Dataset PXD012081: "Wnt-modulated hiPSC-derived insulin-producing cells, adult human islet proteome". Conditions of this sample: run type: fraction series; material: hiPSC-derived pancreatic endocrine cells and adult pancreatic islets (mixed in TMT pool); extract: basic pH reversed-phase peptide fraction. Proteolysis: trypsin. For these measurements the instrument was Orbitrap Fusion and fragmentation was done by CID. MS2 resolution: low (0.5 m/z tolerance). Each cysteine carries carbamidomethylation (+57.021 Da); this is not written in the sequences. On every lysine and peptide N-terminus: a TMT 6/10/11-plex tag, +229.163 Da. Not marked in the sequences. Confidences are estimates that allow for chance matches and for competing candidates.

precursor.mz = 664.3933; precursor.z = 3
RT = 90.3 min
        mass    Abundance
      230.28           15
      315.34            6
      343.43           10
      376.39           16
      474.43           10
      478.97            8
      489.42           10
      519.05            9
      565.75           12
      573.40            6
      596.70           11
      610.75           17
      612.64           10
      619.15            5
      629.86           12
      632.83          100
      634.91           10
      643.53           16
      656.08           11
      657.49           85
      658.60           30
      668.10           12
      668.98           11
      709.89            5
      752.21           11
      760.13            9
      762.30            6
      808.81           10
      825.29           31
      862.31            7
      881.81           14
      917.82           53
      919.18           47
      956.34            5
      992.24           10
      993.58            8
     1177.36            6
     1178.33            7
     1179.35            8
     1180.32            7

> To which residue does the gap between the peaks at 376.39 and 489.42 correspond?
Gap: 113.03 | Match: leucine or isoleucine (L/I) | Residue mass: 113.08

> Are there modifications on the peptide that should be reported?
No, none.

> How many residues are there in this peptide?
Length: 11 residues.

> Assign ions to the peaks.
376.39 = y1 +K; 489.42 = y2 +L; 657.49 = y4 +PA; 565.75 = y6(2+) +KD; 629.86 = y7(2+) +E; 709.89 = y8(2+) +C; 825.29 = y10(2+) +MV; 343.43 = b1 +I; 474.43 = b2 +M; 573.40 = b3 +V; 610.75 = b6(2+) +CEK; 668.10 = b7(2+) +D; 752.21 = b9(2+) +PA; 808.81 = b10(2+) +L; 315.34 = a1; 658.60 = y4 13C

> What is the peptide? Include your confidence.
IMVCEKDPALK
Confidence: near certain
Runners-up: n/a

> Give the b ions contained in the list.
b1, b2, b3, b6, b7, b9 and b10.